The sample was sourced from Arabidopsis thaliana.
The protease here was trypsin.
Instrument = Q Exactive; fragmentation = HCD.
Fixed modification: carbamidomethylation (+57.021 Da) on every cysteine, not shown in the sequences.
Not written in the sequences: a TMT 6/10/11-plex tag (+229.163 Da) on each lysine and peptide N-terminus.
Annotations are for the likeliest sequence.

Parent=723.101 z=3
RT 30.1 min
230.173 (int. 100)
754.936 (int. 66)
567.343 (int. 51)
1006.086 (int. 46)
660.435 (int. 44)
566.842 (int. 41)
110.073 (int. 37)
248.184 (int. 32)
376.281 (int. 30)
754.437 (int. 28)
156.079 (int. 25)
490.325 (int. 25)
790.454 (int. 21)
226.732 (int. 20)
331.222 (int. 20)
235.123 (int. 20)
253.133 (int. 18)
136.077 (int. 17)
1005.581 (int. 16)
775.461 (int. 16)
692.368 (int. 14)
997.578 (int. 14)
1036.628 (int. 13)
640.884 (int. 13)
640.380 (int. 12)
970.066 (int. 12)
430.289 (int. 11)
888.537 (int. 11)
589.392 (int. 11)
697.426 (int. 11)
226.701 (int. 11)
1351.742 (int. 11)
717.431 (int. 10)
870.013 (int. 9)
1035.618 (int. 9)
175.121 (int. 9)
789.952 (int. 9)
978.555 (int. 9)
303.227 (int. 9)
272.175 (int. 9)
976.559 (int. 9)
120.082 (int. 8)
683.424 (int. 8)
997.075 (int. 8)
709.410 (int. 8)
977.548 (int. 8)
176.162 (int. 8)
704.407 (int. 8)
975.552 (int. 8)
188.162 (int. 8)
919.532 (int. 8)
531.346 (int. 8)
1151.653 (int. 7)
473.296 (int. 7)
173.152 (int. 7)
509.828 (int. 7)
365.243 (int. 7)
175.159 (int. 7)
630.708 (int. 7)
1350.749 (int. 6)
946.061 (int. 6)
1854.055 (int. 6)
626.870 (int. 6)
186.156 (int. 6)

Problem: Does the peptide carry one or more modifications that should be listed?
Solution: No modification to report.

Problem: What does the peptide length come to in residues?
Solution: The peptide is 13 residues long.

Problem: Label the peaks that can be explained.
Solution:
mz,ion
120.082,imm(F)
230.173,cleaved tag
303.227,a1
331.222,b1
376.281,y1
430.289,b2
473.296,y2-NH3
490.325,y2
531.346,b3
566.842,b6++
567.343,b6++ 13C
589.392,y3
640.380,b7++
640.884,b7++ 13C
660.435,y4
717.431,precursor-NH3+++
754.437,b9++
775.461,y5
789.952,b10++
888.537,y6
1035.618,y7

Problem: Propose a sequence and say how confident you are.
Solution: TVTEKDFLDAVNK 99%

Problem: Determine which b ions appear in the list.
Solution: b1, b2, b3, b6, b7, b9 and b10.